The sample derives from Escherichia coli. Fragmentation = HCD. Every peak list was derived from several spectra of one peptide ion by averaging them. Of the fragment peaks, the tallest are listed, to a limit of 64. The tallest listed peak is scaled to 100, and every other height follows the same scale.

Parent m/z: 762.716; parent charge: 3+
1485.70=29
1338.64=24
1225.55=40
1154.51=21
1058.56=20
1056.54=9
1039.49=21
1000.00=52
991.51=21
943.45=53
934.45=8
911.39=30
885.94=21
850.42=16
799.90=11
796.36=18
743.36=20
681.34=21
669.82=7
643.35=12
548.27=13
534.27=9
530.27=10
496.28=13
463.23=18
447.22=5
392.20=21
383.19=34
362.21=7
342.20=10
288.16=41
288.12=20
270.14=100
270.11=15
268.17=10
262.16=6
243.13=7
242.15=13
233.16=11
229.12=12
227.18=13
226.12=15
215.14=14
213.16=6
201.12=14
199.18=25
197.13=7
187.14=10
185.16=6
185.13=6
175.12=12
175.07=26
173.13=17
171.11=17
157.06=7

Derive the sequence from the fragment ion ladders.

Precursor m/z 762.716 at 3+ works out to 2285.126 Da neutral mass.

The y ions, taken from the C-terminus, build up from water plus a proton (19.018):
y 392.20: +373.18 = a gap, left open
y 463.23: +71.03 = A
y 534.27: +71.04 = A
y 681.34: +147.07 = F
y 796.36: +115.02 = D
y 911.39: +115.03 = a gap consistent with D
y 1039.49: +128.10 = K
y 1154.51: +115.02 = D
y 1225.55: +71.04 = A
y 1338.64: +113.09 = L/I
y 1485.70: +147.06 = F
How far from the last y ion to MH+? 800.43 = a gap, left open

From the N-terminus, the b series, with one proton (1.007) as its origin:
b2 175.07: +174.06 = maybe A + C, or S + S; order not shown
b3 288.16: +113.09 = L/I

b 288.16 plus y 1485.70 differs from the neutral mass plus two protons by 513.28 = a gap, left open

The steps fix <gap 174.06>L<gap 513.28>FLADK<gap 115.03>DFAA<gap 373.18>, where a mass stands for residues that they leave open. Each L may be isoleucine.

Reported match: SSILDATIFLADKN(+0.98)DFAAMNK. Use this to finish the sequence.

SS weighs 174.064, for the gap of 174.06.
LDATI weighs 513.280, for the gap of 513.28.
N(+0.98) weighs 115.027, for the gap of 115.03.
MNK weighs 373.178, for the gap of 373.18.
Whole peptide: calculated 2285.125 Da, measured 2285.126.

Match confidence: 0.99
Interpreted peaks: 392.20 is y3+ +MNK; 463.23 is y4+ +A; 534.27 is y5+ +A; 681.34 is y6+ +F; 796.36 is y7+ +D; 911.39 is y8+ +N(+0.98); 1039.49 is y9+ +K; 1154.51 is y10+ +D; 1225.55 is y11+ +A; 1338.64 is y12+ +L; 669.82 is y12++; 1485.70 is y13+ +F; 743.36 is y13++; 799.90 is y14++ +I; 850.42 is y15++ +T; 885.94 is y16++ +A; 943.45 is y17++ +D; 1000.00 is y18++ +L; 1056.54 is y19++ +I; 175.07 is b2+ +SS; 288.16 is b3+ +I; 934.45 is y17-H2O++; 157.06 is b2-H2O+; 270.14 is b3-H2O+; 173.13 is internal SI-CO; 185.13 is internal LA; 187.14 is internal TI-CO; 197.13 is internal TI-H2O; 199.18 is internal IL-CO; 201.12 is internal SI; 215.14 is internal TI; 227.18 is internal IL; 229.12 is internal LD; 270.11 is internal DAT-H2O; 288.12 is internal DAT; 342.20 is internal ILD; 362.21 is internal TIF; 447.22 is internal FLAD